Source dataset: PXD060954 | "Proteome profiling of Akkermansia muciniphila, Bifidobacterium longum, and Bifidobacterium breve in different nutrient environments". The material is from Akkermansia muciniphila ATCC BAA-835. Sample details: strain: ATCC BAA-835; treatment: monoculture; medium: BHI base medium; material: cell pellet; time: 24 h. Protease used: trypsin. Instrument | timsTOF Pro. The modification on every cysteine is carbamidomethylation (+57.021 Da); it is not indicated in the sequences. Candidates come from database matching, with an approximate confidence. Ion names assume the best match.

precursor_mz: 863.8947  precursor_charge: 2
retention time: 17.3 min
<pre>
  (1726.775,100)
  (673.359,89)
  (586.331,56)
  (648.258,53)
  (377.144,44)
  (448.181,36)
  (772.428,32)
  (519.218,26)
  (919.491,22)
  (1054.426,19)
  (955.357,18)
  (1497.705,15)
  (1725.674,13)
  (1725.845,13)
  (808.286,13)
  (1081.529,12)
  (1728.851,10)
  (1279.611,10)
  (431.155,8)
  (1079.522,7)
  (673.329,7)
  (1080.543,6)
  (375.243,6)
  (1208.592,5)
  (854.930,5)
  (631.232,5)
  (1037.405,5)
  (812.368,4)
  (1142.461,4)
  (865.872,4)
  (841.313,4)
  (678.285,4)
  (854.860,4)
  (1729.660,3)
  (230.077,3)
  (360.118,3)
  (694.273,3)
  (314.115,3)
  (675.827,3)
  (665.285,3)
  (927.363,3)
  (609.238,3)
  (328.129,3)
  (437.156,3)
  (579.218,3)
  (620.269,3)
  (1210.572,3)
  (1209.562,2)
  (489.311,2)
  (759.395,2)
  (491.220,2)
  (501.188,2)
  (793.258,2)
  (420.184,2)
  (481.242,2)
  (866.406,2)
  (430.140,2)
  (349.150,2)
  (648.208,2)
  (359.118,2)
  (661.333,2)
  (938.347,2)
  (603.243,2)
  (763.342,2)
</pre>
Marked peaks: 230.077 [b2]; 349.150 [a3]; 360.118 [b3-NH3]; 377.144 [b3]; 420.184 [a4]; 431.155 [b4-NH3]; 448.181 [b4]; 491.220 [a5]; 519.218 [b5]; 586.331 [y5]; 620.269 [a6]; 631.232 [b6-NH3]; 648.258 [b6]; 673.359 [y6]; 675.827 [y12^2]; 772.428 [y7]; 808.286 [b7]; 919.491 [y8]; 927.363 [a8]; 955.357 [b8]; 1037.405 [b9-NH3]; 1054.426 [b9]; 1079.522 [y9]; 1279.611 [y11]; 1497.705 [y13]; 1726.775 [p]
Plausible peptides: {"NDFAAECFVSPNTVR": 0.99}
PTMs: only the fixed ones; Precursor mass error: -1.9 ppm; Share of listed intensity explained: 79%; Bond coverage: 9 of 14; Organism: Akkermansia muciniphila